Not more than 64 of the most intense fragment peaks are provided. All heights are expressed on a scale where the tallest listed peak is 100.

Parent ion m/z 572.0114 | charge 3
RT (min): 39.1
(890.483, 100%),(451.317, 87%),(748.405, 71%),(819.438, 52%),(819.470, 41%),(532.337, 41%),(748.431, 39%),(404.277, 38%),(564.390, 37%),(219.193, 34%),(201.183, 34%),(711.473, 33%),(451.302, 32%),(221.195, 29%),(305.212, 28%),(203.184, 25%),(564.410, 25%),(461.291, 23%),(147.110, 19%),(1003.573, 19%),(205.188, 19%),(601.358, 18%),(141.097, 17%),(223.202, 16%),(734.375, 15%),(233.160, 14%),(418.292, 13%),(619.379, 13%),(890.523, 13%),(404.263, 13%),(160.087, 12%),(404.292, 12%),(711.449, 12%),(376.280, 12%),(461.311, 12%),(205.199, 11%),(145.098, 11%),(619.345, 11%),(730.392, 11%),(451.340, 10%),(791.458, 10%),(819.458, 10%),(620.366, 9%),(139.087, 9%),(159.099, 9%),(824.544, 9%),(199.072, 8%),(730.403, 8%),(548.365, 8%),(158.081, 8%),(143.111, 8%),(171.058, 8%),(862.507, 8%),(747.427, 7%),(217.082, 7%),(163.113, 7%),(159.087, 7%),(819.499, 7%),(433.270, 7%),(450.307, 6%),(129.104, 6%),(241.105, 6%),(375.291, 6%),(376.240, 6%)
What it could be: {"[iTRAQ8plex]-VGASEAALFLK[iTRAQ8plex]": "99%"}
Modifications: an iTRAQ 8-plex tag on the N-terminus and an iTRAQ 8-plex tag on K11; Chemical formula: C65[13C]14H132N18[15N]2O21; Calculated mass: 1713.0286 Da; Precursor error: -9.5 ppm; Share of listed intensity explained: 45%; Backbone bonds with an ion: 10 of 10; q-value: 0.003; Source protein: Epidermal growth factor receptor substrate 15-like 1 (Eps15l1, Q60902); Residues: 34-44; Protein's organism: Mus musculus; Order not shown by the fragments: none
Annotation:
451.317,y1
564.410,y2
711.473,y3
824.544,y4
404.277,b1
461.311,b2
532.337,b3
619.379,b4
748.405,b5
819.458,b6
890.483,b7
1003.573,b8
404.263,y4-NH3(2+)
601.358,b4-H2O
730.403,b5-H2O
376.280,a1
791.458,a6
199.072,int. SE-H2O
217.082,int. SE
305.212,intact tag

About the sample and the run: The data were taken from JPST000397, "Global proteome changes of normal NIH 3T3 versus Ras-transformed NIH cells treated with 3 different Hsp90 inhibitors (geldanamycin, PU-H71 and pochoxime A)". Sample from Mus musculus. Recorded for this sample: material: cultured fibroblast cells; time: 24 h treatment; medium: DMEM with 10% fetal bovine serum; mixed in run: normal NIH-3T3 and Ras-transformed NIH-3T3 cells treated with vehicle (DMSO), geldanamycin, PU-H71 or pochoxime A. Digestion: trypsin. Which instrument? TripleTOF 5600.